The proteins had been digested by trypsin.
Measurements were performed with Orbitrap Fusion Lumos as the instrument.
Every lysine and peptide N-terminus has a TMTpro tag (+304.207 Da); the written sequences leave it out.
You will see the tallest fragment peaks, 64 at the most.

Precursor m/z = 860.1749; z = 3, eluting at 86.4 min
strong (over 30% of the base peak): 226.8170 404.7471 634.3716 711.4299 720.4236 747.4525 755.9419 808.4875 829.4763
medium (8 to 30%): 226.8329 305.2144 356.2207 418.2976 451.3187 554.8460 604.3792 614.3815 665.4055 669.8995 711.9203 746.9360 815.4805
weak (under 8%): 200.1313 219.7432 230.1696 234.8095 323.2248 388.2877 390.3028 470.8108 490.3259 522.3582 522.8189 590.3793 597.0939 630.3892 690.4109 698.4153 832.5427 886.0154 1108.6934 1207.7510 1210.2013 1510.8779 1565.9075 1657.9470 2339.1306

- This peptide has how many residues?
  Its length is 14 residues.

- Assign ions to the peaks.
  * 808.4875 = y4
* 755.9419 = b8(2+)
* 404.7471 = y4(2+)
* 711.4299 = y3
* 720.4236 = b7(2+)
* 829.4763 = b9(2+)
* 746.9360 = b8-H2O(2+)
* 451.3187 = y1
* 669.8995 = b6(2+)
* 418.2976 = b1
* 604.3792 = b5(2+)
* 554.8460 = b4(2+)
* 356.2207 = y3(2+)
* 614.3815 = y2
* 305.2144 = intact tag
* 1657.9470 = b9
* 390.3028 = a1
* 886.0154 = b10(2+)
* 1510.8779 = b8
* 1207.7510 = b5
* 1108.6934 = b4
* 490.3259 = b3(2+)

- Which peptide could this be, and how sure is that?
  LKEEVMTAFIPPYK
Confidence: very strong, 99%

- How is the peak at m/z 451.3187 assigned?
  m/z 451.3187 is y1: the last residue (K), charge 1+.